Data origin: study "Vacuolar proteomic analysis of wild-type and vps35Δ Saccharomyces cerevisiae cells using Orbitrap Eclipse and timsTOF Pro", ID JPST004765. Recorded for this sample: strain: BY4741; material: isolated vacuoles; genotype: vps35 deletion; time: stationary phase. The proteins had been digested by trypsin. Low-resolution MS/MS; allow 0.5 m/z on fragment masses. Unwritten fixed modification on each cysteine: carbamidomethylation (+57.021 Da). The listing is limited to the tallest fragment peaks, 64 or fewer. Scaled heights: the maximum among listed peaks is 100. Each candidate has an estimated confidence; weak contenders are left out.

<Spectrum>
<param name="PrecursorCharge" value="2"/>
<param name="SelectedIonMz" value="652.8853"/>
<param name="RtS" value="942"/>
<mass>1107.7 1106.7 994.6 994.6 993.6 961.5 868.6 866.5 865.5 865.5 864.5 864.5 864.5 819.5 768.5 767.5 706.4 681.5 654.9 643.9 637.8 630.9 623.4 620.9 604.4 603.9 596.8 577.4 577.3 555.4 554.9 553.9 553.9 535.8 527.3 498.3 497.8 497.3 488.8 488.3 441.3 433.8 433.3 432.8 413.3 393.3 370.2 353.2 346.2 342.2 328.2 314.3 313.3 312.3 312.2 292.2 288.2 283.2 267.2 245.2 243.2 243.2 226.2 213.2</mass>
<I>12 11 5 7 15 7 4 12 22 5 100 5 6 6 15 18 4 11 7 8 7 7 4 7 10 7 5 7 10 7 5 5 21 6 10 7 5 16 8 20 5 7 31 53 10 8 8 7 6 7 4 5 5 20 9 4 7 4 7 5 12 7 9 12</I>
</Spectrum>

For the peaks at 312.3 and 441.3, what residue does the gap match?
A difference of 129.0 is observed; it matches glutamate (E), residue mass 129.0.

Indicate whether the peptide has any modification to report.
No reportable modification.

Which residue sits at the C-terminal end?
R = arginine.

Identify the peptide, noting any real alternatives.
VVLEPSGHVVLR
Estimated probability: 0.99

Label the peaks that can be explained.
m/z 288.2: y2
m/z 623.4: y5
m/z 767.5: y7
m/z 864.5: y8
m/z 432.8: y8^2
m/z 993.6: y9
m/z 497.3: y9^2
m/z 1106.7: y10
m/z 553.9: y10^2
m/z 312.3: b3
m/z 441.3: b4
m/z 819.5: b8
m/z 370.2: y3-NH3
m/z 488.3: y9-H2O^2
m/z 413.3: a4
m/z 643.9: prec-H2O^2
m/z 865.5: y8 M+1
m/z 994.6: y9 M+1

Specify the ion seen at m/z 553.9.
You are looking at y10^2 at m/z 553.9, which corresponds to the last 10 residues (LEPSGHVVLR), charge 2+.

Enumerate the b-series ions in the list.
b3, b4 and b8.